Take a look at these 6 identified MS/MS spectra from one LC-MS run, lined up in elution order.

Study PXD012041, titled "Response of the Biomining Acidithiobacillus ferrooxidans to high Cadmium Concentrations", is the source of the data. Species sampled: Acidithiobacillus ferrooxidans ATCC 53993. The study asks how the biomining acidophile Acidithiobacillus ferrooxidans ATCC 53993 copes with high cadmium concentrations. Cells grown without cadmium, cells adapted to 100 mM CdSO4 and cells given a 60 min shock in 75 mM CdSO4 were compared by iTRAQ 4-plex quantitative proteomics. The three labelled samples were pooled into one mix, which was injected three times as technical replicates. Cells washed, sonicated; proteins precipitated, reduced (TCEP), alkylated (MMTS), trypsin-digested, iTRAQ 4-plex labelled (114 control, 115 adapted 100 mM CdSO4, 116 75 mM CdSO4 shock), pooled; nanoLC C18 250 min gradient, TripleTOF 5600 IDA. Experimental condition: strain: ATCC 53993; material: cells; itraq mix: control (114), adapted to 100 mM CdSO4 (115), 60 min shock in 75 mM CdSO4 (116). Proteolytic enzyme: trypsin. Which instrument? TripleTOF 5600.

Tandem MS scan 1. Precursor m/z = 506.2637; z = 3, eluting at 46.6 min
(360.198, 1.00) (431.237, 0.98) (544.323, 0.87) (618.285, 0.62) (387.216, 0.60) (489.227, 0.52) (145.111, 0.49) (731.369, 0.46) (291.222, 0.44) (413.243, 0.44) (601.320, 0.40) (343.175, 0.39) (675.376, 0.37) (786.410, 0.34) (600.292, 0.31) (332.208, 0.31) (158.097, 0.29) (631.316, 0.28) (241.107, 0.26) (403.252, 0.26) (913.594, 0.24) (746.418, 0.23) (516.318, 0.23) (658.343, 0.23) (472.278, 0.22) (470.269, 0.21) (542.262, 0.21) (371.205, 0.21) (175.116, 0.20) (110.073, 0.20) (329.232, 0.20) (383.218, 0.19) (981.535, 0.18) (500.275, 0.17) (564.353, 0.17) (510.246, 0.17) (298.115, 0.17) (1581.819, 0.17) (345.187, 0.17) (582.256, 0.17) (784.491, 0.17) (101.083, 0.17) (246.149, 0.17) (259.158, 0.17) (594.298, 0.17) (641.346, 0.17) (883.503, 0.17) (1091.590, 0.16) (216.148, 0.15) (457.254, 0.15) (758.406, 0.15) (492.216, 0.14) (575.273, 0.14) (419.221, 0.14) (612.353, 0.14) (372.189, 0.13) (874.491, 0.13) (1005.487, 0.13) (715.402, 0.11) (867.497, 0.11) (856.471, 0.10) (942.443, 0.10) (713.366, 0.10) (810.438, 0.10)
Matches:
1. [iTRAQ4plex]-NTAIGGQLEEGGAR [0.90]
Fragment assignments:
(360.198, 1.00)[b2] (431.237, 0.98)[b3] (544.323, 0.87)[b4] (618.285, 0.62)[y6] (387.216, 0.60)[?] (489.227, 0.52)[?] (145.111, 0.49)[whole tag] (731.369, 0.46)[y7] (291.222, 0.44)[?] (413.243, 0.44)[?] (601.320, 0.40)[?] (343.175, 0.39)[b2-NH3] (675.376, 0.37)[?] (786.410, 0.34)[b7] (600.292, 0.31)[?] (332.208, 0.31)[a2] (158.097, 0.29)[?] (631.316, 0.28)[?] (241.107, 0.26)[?] (403.252, 0.26)[?] (913.594, 0.24)[?] (746.418, 0.23)[?] (516.318, 0.23)[?] (658.343, 0.23)[?] (472.278, 0.22)[?] (470.269, 0.21)[?] (542.262, 0.21)[?] (371.205, 0.21)[?] (175.116, 0.20)[y1] (110.073, 0.20)[?] (329.232, 0.20)[?] (383.218, 0.19)[?] (981.535, 0.18)[?] (500.275, 0.17)[?] (564.353, 0.17)[?] (510.246, 0.17)[?] (298.115, 0.17)[?] (1581.819, 0.17)[?] (345.187, 0.17)[?] (582.256, 0.17)[?] (784.491, 0.17)[?] (101.083, 0.17)[?] (246.149, 0.17)[?] (259.158, 0.17)[?] (594.298, 0.17)[?] (641.346, 0.17)[b6-NH3] (883.503, 0.17)[?] (1091.590, 0.16)[?] (216.148, 0.15)[?] (457.254, 0.15)[?] (758.406, 0.15)[?] (492.216, 0.14)[?] (575.273, 0.14)[?] (419.221, 0.14)[?] (612.353, 0.14)[?] (372.189, 0.13)[?] (874.491, 0.13)[?] (1005.487, 0.13)[?] (715.402, 0.11)[?] (867.497, 0.11)[?] (856.471, 0.10)[?] (942.443, 0.10)[?] (713.366, 0.10)[y7-H2O] (810.438, 0.10)[?]

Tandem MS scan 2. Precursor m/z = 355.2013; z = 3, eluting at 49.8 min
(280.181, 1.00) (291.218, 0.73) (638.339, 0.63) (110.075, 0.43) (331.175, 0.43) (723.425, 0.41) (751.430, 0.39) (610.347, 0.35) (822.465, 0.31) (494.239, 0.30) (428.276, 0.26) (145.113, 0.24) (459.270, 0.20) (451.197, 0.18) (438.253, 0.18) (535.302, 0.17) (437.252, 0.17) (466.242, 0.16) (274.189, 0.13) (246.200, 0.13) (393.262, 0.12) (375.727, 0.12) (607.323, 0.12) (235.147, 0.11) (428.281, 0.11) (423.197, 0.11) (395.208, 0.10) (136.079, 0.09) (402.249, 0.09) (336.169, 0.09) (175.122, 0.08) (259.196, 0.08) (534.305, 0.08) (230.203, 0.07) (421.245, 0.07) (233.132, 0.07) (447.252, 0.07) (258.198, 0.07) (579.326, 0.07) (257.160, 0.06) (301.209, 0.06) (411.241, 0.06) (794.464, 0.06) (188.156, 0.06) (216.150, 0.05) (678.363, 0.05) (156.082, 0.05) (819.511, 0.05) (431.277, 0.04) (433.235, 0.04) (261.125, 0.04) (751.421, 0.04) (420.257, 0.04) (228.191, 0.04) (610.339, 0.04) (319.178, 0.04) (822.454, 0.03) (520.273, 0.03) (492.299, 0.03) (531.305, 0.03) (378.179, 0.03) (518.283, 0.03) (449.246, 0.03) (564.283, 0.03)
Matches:
1. [iTRAQ4plex]-LSGGAPYVR [0.90]
Fragment assignments:
(280.181, 1.00)[?] (291.218, 0.73)[?] (638.339, 0.63)[?] (110.075, 0.43)[?] (331.175, 0.43)[?] (723.425, 0.41)[?] (751.430, 0.39)[?] (610.347, 0.35)[?] (822.465, 0.31)[?] (494.239, 0.30)[?] (428.276, 0.26)[?] (145.113, 0.24)[?] (459.270, 0.20)[b4] (451.197, 0.18)[?] (438.253, 0.18)[?] (535.302, 0.17)[?] (437.252, 0.17)[y3] (466.242, 0.16)[?] (274.189, 0.13)[y2] (246.200, 0.13)[?] (393.262, 0.12)[?] (375.727, 0.12)[?] (607.323, 0.12)[?] (235.147, 0.11)[?] (428.281, 0.11)[?] (423.197, 0.11)[?] (395.208, 0.10)[?] (136.079, 0.09)[?] (402.249, 0.09)[b3] (336.169, 0.09)[?] (175.122, 0.08)[y1] (259.196, 0.08)[?] (534.305, 0.08)[y4] (230.203, 0.07)[?] (421.245, 0.07)[?] (233.132, 0.07)[?] (447.252, 0.07)[?] (258.198, 0.07)[b1] (579.326, 0.07)[?] (257.160, 0.06)[y2-NH3] (301.209, 0.06)[?] (411.241, 0.06)[?] (794.464, 0.06)[?] (188.156, 0.06)[?] (216.150, 0.05)[?] (678.363, 0.05)[?] (156.082, 0.05)[?] (819.511, 0.05)[?] (431.277, 0.04)[a4] (433.235, 0.04)[?] (261.125, 0.04)[?] (751.421, 0.04)[?] (420.257, 0.04)[?] (228.191, 0.04)[?] (610.339, 0.04)[?] (319.178, 0.04)[?] (822.454, 0.03)[?] (520.273, 0.03)[?] (492.299, 0.03)[?] (531.305, 0.03)[?] (378.179, 0.03)[?] (518.283, 0.03)[?] (449.246, 0.03)[?] (564.283, 0.03)[?]

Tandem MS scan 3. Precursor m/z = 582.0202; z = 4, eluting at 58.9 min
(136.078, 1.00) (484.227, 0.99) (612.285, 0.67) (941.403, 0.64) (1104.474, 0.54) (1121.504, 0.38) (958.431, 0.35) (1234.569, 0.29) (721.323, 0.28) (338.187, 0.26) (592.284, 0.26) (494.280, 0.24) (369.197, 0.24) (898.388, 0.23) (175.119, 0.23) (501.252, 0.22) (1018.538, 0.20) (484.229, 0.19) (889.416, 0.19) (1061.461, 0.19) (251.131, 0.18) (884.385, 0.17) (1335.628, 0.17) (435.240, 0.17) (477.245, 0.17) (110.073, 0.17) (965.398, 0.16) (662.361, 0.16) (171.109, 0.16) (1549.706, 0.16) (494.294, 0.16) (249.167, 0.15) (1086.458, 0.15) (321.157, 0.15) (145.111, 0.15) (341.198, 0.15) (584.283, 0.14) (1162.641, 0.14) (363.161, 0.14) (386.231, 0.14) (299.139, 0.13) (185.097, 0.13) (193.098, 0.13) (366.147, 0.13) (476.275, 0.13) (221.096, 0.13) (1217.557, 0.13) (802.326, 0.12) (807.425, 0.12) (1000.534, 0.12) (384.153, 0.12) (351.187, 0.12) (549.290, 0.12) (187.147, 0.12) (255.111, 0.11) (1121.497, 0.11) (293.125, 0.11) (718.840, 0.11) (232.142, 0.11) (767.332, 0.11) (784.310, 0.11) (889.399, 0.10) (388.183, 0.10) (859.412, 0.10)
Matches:
1. [iTRAQ4plex]-SHDQYNTTIYGYEDRYR [0.99]
Fragment assignments:
(136.078, 1.00)[immonium Y] (484.227, 0.99)[b3] (612.285, 0.67)[b4] (941.403, 0.64)[y7-NH3] (1104.474, 0.54)[y8-NH3] (1121.504, 0.38)[y8] (958.431, 0.35)[y7] (1234.569, 0.29)[y9] (721.323, 0.28)[y5-NH3] (338.187, 0.26)[y2] (592.284, 0.26)[y4-NH3] (494.280, 0.24)[y3] (369.197, 0.24)[b2] (898.388, 0.23)[?] (175.119, 0.23)[y1] (501.252, 0.22)[?] (1018.538, 0.20)[?] (484.229, 0.19)[?] (889.416, 0.19)[?] (1061.461, 0.19)[?] (251.131, 0.18)[?] (884.385, 0.17)[y6-NH3] (1335.628, 0.17)[y10] (435.240, 0.17)[?] (477.245, 0.17)[?] (110.073, 0.17)[immonium H] (965.398, 0.16)[?] (662.361, 0.16)[?] (171.109, 0.16)[?] (1549.706, 0.16)[?] (494.294, 0.16)[?] (249.167, 0.15)[?] (1086.458, 0.15)[?] (321.157, 0.15)[y2-NH3] (145.111, 0.15)[?] (341.198, 0.15)[?] (584.283, 0.14)[?] (1162.641, 0.14)[?] (363.161, 0.14)[?] (386.231, 0.14)[?] (299.139, 0.13)[?] (185.097, 0.13)[?] (193.098, 0.13)[?] (366.147, 0.13)[?] (476.275, 0.13)[y3-H2O] (221.096, 0.13)[?] (1217.557, 0.13)[y9-NH3] (802.326, 0.12)[?] (807.425, 0.12)[?] (1000.534, 0.12)[?] (384.153, 0.12)[int. YGY] (351.187, 0.12)[b2-H2O] (549.290, 0.12)[?] (187.147, 0.12)[?] (255.111, 0.11)[?] (1121.497, 0.11)[?] (293.125, 0.11)[?] (718.840, 0.11)[y11^2] (232.142, 0.11)[b1] (767.332, 0.11)[?] (784.310, 0.11)[?] (889.399, 0.10)[b6] (388.183, 0.10)[b5^2] (859.412, 0.10)[?]

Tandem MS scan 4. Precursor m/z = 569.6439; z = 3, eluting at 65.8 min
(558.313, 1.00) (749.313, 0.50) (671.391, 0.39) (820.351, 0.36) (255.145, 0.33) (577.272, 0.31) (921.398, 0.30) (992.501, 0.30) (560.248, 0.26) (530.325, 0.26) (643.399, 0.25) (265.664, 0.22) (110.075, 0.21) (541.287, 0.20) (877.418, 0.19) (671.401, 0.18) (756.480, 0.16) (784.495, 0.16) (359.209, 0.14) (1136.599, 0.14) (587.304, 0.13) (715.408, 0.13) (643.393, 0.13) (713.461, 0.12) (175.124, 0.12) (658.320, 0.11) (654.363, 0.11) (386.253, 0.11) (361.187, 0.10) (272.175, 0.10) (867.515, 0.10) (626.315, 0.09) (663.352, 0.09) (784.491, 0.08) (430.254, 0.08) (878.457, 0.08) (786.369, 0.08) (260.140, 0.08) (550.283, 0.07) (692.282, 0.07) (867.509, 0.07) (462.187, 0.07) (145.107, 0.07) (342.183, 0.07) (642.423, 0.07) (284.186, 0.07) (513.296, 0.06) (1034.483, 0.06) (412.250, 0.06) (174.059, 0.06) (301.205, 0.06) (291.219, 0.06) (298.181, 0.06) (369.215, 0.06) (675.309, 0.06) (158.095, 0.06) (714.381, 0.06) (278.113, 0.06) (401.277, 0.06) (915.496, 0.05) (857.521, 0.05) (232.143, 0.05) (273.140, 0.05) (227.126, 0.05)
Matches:
1. [iTRAQ4plex]-SEPEAQHAAILAAVR [0.90]
Fragment assignments:
(558.313, 1.00)[?] (749.313, 0.50)[?] (671.391, 0.39)[?] (820.351, 0.36)[?] (255.145, 0.33)[?] (577.272, 0.31)[?] (921.398, 0.30)[?] (992.501, 0.30)[?] (560.248, 0.26)[?] (530.325, 0.26)[?] (643.399, 0.25)[?] (265.664, 0.22)[?] (110.075, 0.21)[?] (541.287, 0.20)[?] (877.418, 0.19)[?] (671.401, 0.18)[?] (756.480, 0.16)[?] (784.495, 0.16)[y8] (359.209, 0.14)[?] (1136.599, 0.14)[?] (587.304, 0.13)[?] (715.408, 0.13)[?] (643.393, 0.13)[?] (713.461, 0.12)[y7] (175.124, 0.12)[?] (658.320, 0.11)[b5] (654.363, 0.11)[?] (386.253, 0.11)[?] (361.187, 0.10)[b2] (272.175, 0.10)[?] (867.515, 0.10)[?] (626.315, 0.09)[?] (663.352, 0.09)[?] (784.491, 0.08)[?] (430.254, 0.08)[?] (878.457, 0.08)[?] (786.369, 0.08)[b6] (260.140, 0.08)[?] (550.283, 0.07)[?] (692.282, 0.07)[?] (867.509, 0.07)[?] (462.187, 0.07)[?] (145.107, 0.07)[whole tag] (342.183, 0.07)[?] (642.423, 0.07)[y6] (284.186, 0.07)[?] (513.296, 0.06)[?] (1034.483, 0.06)[?] (412.250, 0.06)[?] (174.059, 0.06)[?] (301.205, 0.06)[?] (291.219, 0.06)[?] (298.181, 0.06)[?] (369.215, 0.06)[?] (675.309, 0.06)[?] (158.095, 0.06)[y1-NH3] (714.381, 0.06)[?] (278.113, 0.06)[?] (401.277, 0.06)[?] (915.496, 0.05)[?] (857.521, 0.05)[?] (232.143, 0.05)[b1] (273.140, 0.05)[?] (227.126, 0.05)[?]

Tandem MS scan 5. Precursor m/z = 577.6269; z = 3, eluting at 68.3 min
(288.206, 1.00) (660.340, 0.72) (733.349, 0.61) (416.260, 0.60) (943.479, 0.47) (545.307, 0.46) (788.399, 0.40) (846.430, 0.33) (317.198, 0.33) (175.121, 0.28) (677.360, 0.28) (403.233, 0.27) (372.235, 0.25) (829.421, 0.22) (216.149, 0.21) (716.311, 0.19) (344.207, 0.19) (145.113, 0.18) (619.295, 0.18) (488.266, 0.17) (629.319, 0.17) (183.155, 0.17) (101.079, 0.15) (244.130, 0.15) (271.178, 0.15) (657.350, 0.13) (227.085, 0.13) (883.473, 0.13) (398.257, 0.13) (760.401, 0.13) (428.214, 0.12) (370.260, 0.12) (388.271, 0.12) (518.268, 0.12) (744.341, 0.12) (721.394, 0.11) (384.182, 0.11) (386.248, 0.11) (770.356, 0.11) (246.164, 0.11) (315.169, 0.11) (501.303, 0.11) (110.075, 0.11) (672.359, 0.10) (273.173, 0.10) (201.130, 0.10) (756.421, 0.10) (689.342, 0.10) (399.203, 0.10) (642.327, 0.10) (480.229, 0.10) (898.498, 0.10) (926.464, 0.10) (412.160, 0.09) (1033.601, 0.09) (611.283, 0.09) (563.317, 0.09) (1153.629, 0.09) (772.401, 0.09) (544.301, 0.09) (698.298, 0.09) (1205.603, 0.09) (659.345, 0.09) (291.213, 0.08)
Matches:
1. [iTRAQ4plex]-ATVEDQPLNTDDLR [0.99]
Fragment assignments:
(288.206, 1.00)[y2] (660.340, 0.72)[b5] (733.349, 0.61)[y6] (416.260, 0.60)[b3] (943.479, 0.47)[y8] (545.307, 0.46)[b4] (788.399, 0.40)[b6] (846.430, 0.33)[y7] (317.198, 0.33)[b2] (175.121, 0.28)[y1] (677.360, 0.28)[?] (403.233, 0.27)[y3] (372.235, 0.25)[?] (829.421, 0.22)[y7-NH3] (216.149, 0.21)[b1] (716.311, 0.19)[y6-NH3] (344.207, 0.19)[?] (145.113, 0.18)[?] (619.295, 0.18)[y5] (488.266, 0.17)[?] (629.319, 0.17)[?] (183.155, 0.17)[?] (101.079, 0.15)[?] (244.130, 0.15)[?] (271.178, 0.15)[y2-NH3] (657.350, 0.13)[?] (227.085, 0.13)[?] (883.473, 0.13)[?] (398.257, 0.13)[b3-H2O] (760.401, 0.13)[a6] (428.214, 0.12)[?] (370.260, 0.12)[?] (388.271, 0.12)[a3] (518.268, 0.12)[y4] (744.341, 0.12)[?] (721.394, 0.11)[?] (384.182, 0.11)[?] (386.248, 0.11)[?] (770.356, 0.11)[?] (246.164, 0.11)[?] (315.169, 0.11)[?] (501.303, 0.11)[?] (110.075, 0.11)[?] (672.359, 0.10)[?] (273.173, 0.10)[?] (201.130, 0.10)[?] (756.421, 0.10)[?] (689.342, 0.10)[?] (399.203, 0.10)[?] (642.327, 0.10)[b5-H2O] (480.229, 0.10)[?] (898.498, 0.10)[?] (926.464, 0.10)[y8-NH3] (412.160, 0.09)[?] (1033.601, 0.09)[?] (611.283, 0.09)[?] (563.317, 0.09)[?] (1153.629, 0.09)[?] (772.401, 0.09)[?] (544.301, 0.09)[?] (698.298, 0.09)[?] (1205.603, 0.09)[?] (659.345, 0.09)[?] (291.213, 0.08)[?]

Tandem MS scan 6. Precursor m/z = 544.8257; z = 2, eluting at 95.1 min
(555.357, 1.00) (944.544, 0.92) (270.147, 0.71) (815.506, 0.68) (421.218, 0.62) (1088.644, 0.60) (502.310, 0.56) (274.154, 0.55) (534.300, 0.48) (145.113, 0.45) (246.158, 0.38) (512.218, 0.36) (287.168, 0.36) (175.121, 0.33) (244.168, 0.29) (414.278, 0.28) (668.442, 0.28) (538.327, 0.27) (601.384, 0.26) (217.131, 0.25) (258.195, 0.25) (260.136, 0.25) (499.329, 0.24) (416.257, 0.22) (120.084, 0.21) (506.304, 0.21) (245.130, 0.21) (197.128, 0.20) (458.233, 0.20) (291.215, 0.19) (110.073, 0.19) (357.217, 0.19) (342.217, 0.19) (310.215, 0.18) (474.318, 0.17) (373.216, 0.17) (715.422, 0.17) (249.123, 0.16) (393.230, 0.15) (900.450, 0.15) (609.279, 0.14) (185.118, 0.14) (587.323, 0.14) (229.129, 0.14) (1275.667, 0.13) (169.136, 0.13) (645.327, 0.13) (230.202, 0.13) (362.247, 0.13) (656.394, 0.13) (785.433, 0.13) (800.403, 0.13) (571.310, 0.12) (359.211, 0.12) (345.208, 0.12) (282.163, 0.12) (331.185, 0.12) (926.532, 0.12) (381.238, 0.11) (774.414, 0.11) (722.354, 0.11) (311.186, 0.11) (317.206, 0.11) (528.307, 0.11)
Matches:
1. [iTRAQ4plex]-EFIPVLAR [0.99]
Fragment assignments:
(555.357, 1.00)[y5] (944.544, 0.92)[?] (270.147, 0.71)[?] (815.506, 0.68)[y7] (421.218, 0.62)[b2] (1088.644, 0.60)[?] (502.310, 0.56)[?] (274.154, 0.55)[b1] (534.300, 0.48)[b3] (145.113, 0.45)[?] (246.158, 0.38)[y2] (512.218, 0.36)[?] (287.168, 0.36)[?] (175.121, 0.33)[y1] (244.168, 0.29)[?] (414.278, 0.28)[?] (668.442, 0.28)[y6] (538.327, 0.27)[y5-NH3] (601.384, 0.26)[?] (217.131, 0.25)[?] (258.195, 0.25)[?] (260.136, 0.25)[?] (499.329, 0.24)[?] (416.257, 0.22)[?] (120.084, 0.21)[immonium F] (506.304, 0.21)[a3] (245.130, 0.21)[?] (197.128, 0.20)[?] (458.233, 0.20)[?] (291.215, 0.19)[?] (110.073, 0.19)[?] (357.217, 0.19)[?] (342.217, 0.19)[y3-NH3] (310.215, 0.18)[?] (474.318, 0.17)[?] (373.216, 0.17)[?] (715.422, 0.17)[?] (249.123, 0.16)[?] (393.230, 0.15)[a2] (900.450, 0.15)[?] (609.279, 0.14)[?] (185.118, 0.14)[?] (587.323, 0.14)[?] (229.129, 0.14)[y2-NH3] (1275.667, 0.13)[?] (169.136, 0.13)[?] (645.327, 0.13)[?] (230.202, 0.13)[?] (362.247, 0.13)[?] (656.394, 0.13)[?] (785.433, 0.13)[?] (800.403, 0.13)[?] (571.310, 0.12)[?] (359.211, 0.12)[?] (345.208, 0.12)[?] (282.163, 0.12)[?] (331.185, 0.12)[?] (926.532, 0.12)[?] (381.238, 0.11)[?] (774.414, 0.11)[?] (722.354, 0.11)[?] (311.186, 0.11)[?] (317.206, 0.11)[?] (528.307, 0.11)[?]